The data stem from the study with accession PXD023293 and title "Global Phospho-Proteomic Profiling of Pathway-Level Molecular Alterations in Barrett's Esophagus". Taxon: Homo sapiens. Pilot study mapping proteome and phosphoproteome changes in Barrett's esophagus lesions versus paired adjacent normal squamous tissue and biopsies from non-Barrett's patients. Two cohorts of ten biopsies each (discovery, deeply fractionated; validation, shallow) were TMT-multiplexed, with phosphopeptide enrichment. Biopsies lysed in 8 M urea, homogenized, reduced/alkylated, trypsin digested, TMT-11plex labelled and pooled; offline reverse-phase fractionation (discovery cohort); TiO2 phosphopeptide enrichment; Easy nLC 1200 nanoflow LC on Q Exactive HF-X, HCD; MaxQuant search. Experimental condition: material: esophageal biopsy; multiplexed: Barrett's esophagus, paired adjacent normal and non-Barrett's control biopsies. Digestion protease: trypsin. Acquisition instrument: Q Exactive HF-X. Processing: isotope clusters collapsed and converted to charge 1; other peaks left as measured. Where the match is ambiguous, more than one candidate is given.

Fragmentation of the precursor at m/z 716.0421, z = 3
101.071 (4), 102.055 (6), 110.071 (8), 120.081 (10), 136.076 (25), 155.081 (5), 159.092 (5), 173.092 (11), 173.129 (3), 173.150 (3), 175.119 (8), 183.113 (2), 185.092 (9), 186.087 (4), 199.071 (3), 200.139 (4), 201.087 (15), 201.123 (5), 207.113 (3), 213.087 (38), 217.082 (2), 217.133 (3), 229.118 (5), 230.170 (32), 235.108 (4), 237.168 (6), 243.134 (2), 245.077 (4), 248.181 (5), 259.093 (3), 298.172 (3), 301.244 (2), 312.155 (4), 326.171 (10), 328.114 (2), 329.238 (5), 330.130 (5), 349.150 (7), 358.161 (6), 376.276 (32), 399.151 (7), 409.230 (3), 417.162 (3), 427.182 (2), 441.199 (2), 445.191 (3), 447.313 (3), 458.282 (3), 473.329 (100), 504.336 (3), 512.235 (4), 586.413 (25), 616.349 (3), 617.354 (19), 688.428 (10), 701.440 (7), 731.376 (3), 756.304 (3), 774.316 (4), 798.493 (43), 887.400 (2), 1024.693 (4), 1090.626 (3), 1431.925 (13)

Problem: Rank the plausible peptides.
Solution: {"AEESIEDIYANIPDLPK[TMT6plex]": "secure"}

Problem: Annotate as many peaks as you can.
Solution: 376.276 y1 | 473.329 y2 | 237.168 y2++ | 586.413 y3 | 701.440 y4 | 798.493 y5 | 201.087 b2 | 330.130 b3 | 417.162 b4 | 774.316 b7 | 887.400 b8 | 399.151 b4-H2O | 512.235 b5-H2O | 756.304 b7-H2O | 173.092 a2 | 173.129 int. SI-CO | 183.113 int. SI-H2O | 185.092 int. PD-CO | 186.087 int. AN | 199.071 int. ES-H2O | 201.123 int. SI | 207.113 int. YA-CO | 213.087 int. PD | 217.082 int. ES | 229.118 int. DI | 235.108 int. YA | 243.134 int. IE | 245.077 int. ED | 259.093 int. EE | 326.171 int. IPD | 349.150 int. YAN | 358.161 int. IED | 445.191 int. SIED | 102.055 immonium E | 136.076 immonium Y | 230.170 intact tag

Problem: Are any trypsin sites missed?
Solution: Zero missed sites.

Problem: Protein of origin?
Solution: Palmdelphin (PALMD, Q9NP74), residues 132 to 148.